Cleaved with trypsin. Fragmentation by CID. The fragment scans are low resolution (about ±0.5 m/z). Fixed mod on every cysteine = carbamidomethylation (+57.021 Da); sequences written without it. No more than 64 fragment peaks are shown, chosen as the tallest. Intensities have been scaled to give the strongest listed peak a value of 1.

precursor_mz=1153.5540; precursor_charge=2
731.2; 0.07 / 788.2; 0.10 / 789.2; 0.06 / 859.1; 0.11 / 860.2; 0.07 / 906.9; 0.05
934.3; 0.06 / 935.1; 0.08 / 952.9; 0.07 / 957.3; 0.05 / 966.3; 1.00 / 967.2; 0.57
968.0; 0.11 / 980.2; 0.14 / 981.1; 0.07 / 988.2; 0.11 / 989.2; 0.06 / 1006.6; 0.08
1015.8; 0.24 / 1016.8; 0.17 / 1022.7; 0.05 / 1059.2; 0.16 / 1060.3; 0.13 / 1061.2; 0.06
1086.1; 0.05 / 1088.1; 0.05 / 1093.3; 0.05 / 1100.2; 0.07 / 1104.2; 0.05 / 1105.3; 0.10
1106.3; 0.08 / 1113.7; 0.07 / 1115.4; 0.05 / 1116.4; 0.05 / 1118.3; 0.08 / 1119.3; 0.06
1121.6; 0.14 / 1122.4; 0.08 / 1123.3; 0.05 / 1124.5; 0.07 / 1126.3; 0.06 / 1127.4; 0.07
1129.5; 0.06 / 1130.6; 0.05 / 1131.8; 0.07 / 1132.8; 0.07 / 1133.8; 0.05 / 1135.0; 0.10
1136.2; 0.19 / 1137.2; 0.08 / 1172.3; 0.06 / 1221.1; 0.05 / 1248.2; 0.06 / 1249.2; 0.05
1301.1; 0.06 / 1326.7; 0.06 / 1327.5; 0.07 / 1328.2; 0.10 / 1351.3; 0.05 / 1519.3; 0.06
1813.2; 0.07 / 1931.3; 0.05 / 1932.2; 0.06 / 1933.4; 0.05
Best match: FQVPGEM(+15.99)EAEIAEAGGADSLLR
Confidence: high, 90%
Mods: oxidation on M7; Formula: C98H156N26O36S; Theoretical neutral mass: 2305.0896 Da; Precursor error: +1.7 ppm; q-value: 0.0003; Measured neutral mass: 2305.093 Da; Order taken from the database: F1-Q2, P4-E8, A9-E10, A12-E13, A14-G15, G16-R22
Peak identities:
731.2	y7
788.2	y8 or b7-NH3
859.1	y9
860.2	y9 iso1
934.3	b8
966.3	y19++
988.2	y10 or b9-NH3
1015.8	y20++
1059.2	y11
1060.3	y11 iso1
1172.3	y12